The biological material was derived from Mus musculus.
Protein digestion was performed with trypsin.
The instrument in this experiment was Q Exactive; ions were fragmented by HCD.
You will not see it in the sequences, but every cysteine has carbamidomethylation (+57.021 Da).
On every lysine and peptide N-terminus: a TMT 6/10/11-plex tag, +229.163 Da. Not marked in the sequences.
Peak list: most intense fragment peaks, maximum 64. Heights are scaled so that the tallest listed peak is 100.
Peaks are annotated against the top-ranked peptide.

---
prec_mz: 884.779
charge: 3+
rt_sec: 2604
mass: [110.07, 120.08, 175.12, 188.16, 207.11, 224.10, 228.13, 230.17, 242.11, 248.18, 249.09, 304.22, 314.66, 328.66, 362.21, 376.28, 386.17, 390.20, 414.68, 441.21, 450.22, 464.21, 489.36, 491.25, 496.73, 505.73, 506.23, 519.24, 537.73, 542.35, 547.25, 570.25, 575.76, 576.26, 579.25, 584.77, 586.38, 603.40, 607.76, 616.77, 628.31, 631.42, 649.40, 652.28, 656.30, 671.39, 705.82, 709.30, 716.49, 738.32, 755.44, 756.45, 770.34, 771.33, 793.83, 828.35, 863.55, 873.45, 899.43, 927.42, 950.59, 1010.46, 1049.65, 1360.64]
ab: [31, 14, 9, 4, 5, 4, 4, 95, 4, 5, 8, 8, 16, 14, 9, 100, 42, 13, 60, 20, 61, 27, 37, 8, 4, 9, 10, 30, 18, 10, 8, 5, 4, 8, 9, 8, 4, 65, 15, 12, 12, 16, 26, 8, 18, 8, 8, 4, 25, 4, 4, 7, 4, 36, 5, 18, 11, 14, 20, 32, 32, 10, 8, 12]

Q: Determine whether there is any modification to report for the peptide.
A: Yes, this peptide carries oxidation on M7.

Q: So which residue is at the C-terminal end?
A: Lysine, i.e. K.

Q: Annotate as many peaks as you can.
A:
376.28	y1+ +K
489.36	y2+ +I
603.40	y3+ +N
716.49	y4+ +I
863.55	y5+ +F
950.59	y6+ +S
1049.65	y7+ +V
390.20	b1+ +C
519.24	b2+ +E
656.30	b3+ +H
328.66	b3++
771.33	b4+ +D
386.17	b4++
828.35	b5+ +G
414.68	b5++
927.42	b6+ +V
464.21	b6++
537.73	b7++ +M(ox)
616.77	b9++ +TG
652.28	b10++ +A
709.30	b11++ +N
586.38	y3-NH3+
1010.46	b7-CH4SO+
579.25	b8-H2O++
607.76	b9-H2O++
793.83	b13-NH3++
362.21	a1+
491.25	a2+
628.31	a3+
899.43	a6+
228.13	internal-IN
249.09	internal-M(ox)T
110.07	immonium H
120.08	immonium F
230.17	tag ion

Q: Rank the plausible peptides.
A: CEHDGVM(ox)TGANGEVSFINIK (confident, 99%)